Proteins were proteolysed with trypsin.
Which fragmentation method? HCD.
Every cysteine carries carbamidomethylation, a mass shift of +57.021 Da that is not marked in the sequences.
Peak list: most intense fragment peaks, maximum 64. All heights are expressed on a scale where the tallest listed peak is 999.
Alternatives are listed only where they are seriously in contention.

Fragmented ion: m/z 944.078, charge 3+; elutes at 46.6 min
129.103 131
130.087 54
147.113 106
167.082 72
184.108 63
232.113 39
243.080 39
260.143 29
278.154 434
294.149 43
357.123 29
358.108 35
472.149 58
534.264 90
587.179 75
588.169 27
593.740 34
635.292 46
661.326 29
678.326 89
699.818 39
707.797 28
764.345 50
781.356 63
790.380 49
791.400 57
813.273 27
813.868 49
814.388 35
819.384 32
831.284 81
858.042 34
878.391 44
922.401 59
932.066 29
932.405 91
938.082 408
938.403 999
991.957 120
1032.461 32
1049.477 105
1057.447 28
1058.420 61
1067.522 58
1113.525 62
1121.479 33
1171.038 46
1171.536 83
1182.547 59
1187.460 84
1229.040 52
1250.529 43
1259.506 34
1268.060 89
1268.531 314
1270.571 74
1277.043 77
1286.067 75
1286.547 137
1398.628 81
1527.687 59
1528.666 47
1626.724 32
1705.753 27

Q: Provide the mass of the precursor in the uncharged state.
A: 2829.212 Da, the result of (m/z minus 1.00728) times 3.

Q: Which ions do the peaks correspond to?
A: {"y1": 147.113, "y2": 278.154, "y5": 678.326, "y6": 791.400, "y8": 1067.522, "y8^2+": 534.264, "y9": 1182.547, "y10^2+": 635.292, "y11": 1398.628, "y11^2+": 699.818, "y12": 1527.687, "y12^2+": 764.345, "y13": 1626.724, "y13^2+": 813.868, "y14^2+": 878.391, "y17^2+": 991.957, "y18^2+": 1049.477, "y19^2+": 1113.525, "y20^2+": 1171.038, "y22^2+": 1286.067, "b22^2+": 1277.043, "y1-H2O": 129.103, "y1-NH3": 130.087, "y2-H2O": 260.143, "b2-NH3": 243.080, "b3-H2O": 357.123, "b3-NH3": 358.108, "b4-H2O": 472.149, "b5-H2O": 587.179, "b5-NH3": 588.169, "b7-NH3": 831.284, "b10-NH3": 1058.420, "b11-NH3": 1187.460, "b11-H2O^2+": 593.740, "b13-H2O^2+": 707.797, "b22-NH3^2+": 1268.531, "a2": 232.113, "precursor-H2O^3+": 938.082, "precursor-NH3^3+": 938.403, "y20^2+ 13C": 1171.536}

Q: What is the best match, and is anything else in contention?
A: QMDDDKDGGIEVEESDEFIREDMK (near certain)

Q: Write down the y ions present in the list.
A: y1, y2, y5, y6, y8, y9, y10, y11, y12, y13, y14, y17, y18, y19, y20 and y22.

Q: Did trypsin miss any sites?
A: 2 missed, following K6 and R20.

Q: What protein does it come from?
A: Stromal interaction molecule 2 (STIM2, Q9P246), residues 78 to 101.